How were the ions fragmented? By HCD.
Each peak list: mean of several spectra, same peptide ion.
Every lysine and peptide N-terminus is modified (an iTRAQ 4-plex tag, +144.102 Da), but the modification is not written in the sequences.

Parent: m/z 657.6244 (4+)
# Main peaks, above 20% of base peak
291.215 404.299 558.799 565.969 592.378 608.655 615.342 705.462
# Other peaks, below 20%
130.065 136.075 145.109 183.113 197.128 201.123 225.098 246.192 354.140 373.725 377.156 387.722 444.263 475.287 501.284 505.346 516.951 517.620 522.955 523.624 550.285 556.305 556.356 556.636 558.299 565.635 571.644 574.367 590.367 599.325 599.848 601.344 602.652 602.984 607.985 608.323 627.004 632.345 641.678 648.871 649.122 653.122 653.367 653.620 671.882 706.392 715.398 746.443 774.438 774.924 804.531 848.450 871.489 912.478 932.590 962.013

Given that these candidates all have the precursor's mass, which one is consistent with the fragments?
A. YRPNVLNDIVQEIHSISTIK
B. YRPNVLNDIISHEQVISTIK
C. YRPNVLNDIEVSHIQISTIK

Answer: B, YRPNVLNDIISHEQVISTIK.

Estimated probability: 99%
Matched peaks: 558.799 [b8++], 608.655 [b14+++], 291.215 [y1], 592.378 [y4], 705.462 [y5], 565.969 [b13+++], 404.299 [y2], 615.342 [b9++], 505.346 [y3], 706.392 [b11-H2O++], 641.678 [b15+++], 804.531 [y6], 145.109 [cleaved tag], 653.620 [prec-NH3++++ 13C], 501.284 [b7++], 671.882 [b10++], 848.450 [b13++], 136.075 [Imm-Y], 653.367 [prec-NH3++++], 774.438 [b5], 715.398 [b11++], 912.478 [b14++], 444.263 [b6++], 522.955 [b12+++], 225.098 [int. SH], 653.122 [prec-H2O++++], 932.590 [y7], 962.013 [b15++], 574.367 [y4-H2O], 599.848 [y9++], 550.285 [b8-NH3++], 746.443 [a5], 183.113 [int. IS-H2O], 354.140 [int. SHE], 387.722 [b5++], 201.123 [int. IS], 774.924 [b12-H2O++]